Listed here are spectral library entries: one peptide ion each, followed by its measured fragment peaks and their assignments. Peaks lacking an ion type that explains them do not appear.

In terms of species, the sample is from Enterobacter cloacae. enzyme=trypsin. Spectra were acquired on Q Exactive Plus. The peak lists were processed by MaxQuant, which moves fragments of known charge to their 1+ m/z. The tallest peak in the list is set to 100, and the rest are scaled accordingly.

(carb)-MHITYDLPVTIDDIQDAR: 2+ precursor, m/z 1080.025
175.119 , 3 "y1";
223.155 , 4 "int. HI-CO";
246.156 , 21 "y2";
251.150 , 6 "int. HI";
284.118 , 3 "a2";
312.112 , 71 "b2";
352.198 , 2 "int. HIT";
361.183 , 2 "y3";
397.201 , 6 "a3";
425.196 , 28 "b3";
489.241 , 2 "y4";
508.232 , 12 "b4-H2O";
526.244 , 16 "b4";
602.326 , 16 "y5";
671.296 , 8 "b5-H2O";
689.309 , 2 "b5";
717.353 , 16 "y6";
804.335 , 34 "b6";
832.380 , 6 "y7";
889.424 , 4 "a7";
917.419 , 10 "b7";
945.464 , 5 "y8";
1046.512 , 13 "y9";
1145.580 , 5 "y10";
1242.633 , 100 "y11";
1337.701 , 2 "y12-H2O";
1355.716 , 34 "y12";
1470.744 , 31 "y13";
1633.807 , 27 "y14";
1734.854 , 65 "y15";
1847.937 , 18 "y16";
1966.990 , 3 "y17-H2O";
1984.999 , 9 "y17";
2159.055 , 10 "parent"
Confidence: 90%